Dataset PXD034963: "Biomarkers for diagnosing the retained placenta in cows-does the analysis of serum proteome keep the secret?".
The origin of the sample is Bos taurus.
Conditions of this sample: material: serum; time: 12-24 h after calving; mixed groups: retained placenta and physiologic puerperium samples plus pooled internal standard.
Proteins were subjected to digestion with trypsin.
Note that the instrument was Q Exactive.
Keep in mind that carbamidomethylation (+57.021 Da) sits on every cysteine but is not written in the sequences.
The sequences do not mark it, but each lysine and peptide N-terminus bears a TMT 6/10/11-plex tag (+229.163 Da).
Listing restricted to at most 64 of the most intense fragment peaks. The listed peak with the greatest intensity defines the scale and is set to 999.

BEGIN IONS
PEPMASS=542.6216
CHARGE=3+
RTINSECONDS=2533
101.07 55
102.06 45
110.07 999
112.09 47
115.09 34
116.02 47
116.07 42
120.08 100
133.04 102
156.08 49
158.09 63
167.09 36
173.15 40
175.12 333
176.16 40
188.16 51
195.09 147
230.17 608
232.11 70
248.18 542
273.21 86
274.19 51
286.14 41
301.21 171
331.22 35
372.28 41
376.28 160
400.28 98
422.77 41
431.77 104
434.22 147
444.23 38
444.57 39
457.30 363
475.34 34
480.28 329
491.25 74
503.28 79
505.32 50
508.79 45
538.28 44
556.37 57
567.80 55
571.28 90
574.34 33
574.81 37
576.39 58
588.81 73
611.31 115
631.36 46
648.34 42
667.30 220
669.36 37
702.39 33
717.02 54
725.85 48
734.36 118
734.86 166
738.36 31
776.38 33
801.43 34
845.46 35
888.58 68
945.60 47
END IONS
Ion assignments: 175.12 is y1, 667.30 is y5, 422.77 is b3++, 480.28 is b4++, 508.79 is b5++, 588.81 is b6++, 158.09 is y1-NH3, 101.07 is immonium Q, 102.06 is immonium E, 112.09 is immonium R-NH3, 120.08 is immonium F, 133.04 is immonium C(cam), 230.17 is whole tag
Proposed peptide: QKEN[+0.9840]GCFQR
Chance of being right: 95%
Mods: deamidation on N4
Elemental formula: C63[13C]8H114N18[15N]2O21S
Theoretical neutral mass: 1624.8397 Da
Precursor mass error: +2.0 ppm
Cleavages seen: 5 of 8
Protein: Pregnancy zone protein (LOC506828, F1MJK3)
Precursor neutral mass: 1624.843 Da